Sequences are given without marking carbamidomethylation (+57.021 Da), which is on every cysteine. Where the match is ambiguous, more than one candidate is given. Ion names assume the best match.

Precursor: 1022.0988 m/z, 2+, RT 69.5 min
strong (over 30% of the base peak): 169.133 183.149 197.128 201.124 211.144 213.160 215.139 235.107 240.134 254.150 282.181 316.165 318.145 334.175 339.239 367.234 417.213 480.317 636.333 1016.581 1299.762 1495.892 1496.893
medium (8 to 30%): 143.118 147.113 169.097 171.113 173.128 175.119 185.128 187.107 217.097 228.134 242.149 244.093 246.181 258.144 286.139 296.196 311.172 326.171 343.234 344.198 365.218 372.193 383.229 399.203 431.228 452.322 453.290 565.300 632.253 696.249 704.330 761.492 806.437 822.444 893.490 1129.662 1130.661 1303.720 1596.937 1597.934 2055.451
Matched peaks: {"147.113": "y1 +K", "246.181": "y2 +V", "565.300": "y5 +GFD", "636.333": "y6 +A", "806.437": "y8 +AV", "1016.581": "y10 +PI", "1129.662": "y11 +L", "1299.762": "y13 +GL", "1495.892": "y15 +PV", "1596.937": "y16 +T", "235.107": "b2 +FS", "334.175": "b3 +V", "217.097": "b2-H2O", "316.165": "b3-H2O", "228.134": "internal VAG", "242.149": "internal AVA", "254.150": "internal PVG", "282.181": "internal PIA", "367.234": "internal PVGL", "480.317": "internal PVGLL", "1130.661": "y11 isotope", "1496.893": "y15 isotope"}
Proposed sequence: FSVLTPVGLLPIAVAGFDVK, near certain
Modifications: none
Monoisotopic mass: 2042.1816 Da
Error: +0.7 ppm
Explained intensity: 47%
Bonds covered: 12 of 19
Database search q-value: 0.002
Observed mass: 2042.183 Da
Stretches of unproven order: F1-S2, P6-V7, G8-L9, P11-I12, A13-V14, G16-D18

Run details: The protease used was trypsin. The measurements used Q Exactive as the mass spectrometer and HCD for fragmentation.